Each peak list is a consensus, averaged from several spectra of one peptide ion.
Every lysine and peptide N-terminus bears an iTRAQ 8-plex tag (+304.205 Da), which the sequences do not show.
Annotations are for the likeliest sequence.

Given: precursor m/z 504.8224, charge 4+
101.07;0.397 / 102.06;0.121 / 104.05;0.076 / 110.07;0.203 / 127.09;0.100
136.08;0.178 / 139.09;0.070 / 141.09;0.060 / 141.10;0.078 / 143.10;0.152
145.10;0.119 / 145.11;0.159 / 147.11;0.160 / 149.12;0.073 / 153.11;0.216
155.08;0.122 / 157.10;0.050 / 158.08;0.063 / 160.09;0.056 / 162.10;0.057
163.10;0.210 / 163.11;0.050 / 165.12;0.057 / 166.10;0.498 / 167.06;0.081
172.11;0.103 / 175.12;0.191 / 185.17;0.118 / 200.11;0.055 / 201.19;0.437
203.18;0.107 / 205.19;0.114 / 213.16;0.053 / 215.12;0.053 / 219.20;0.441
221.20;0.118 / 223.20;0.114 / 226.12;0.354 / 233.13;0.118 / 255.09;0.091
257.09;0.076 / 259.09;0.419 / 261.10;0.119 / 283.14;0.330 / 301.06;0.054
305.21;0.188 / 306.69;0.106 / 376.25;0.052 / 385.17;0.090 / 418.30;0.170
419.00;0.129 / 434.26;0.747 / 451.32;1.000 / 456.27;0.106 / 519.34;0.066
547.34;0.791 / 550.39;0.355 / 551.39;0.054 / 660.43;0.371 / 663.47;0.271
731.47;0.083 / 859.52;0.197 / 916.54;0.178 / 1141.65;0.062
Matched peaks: 451.32 y1 +K; 550.39 y2 +V; 663.47 y3 +L; 434.26 b1 +E; 547.34 b2 +L; 660.43 b3 +I; 731.47 b4 +A; 859.52 b5 +Q; 916.54 b6 +G; 1141.65 b8 +PQ; 519.34 a2; 283.14 QGP internal; 101.07 imm(Q); 102.06 imm(E); 305.21 cleaved tag; 551.39 y2 13C
Top candidate: ELIAQGPQIVLVK (firm)
Modifications: only the fixed ones
Formula: C79[13C]14H162N22[15N]2O24
Calculated monoisotopic mass: 2015.2604 Da
Bond coverage: 10 of 12
Protein's organism: Escherichia coli
Stretches of unproven order: P7-Q8, I9-V10

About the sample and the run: Origin (species): Escherichia coli. Spectra were acquired by HCD fragmentation.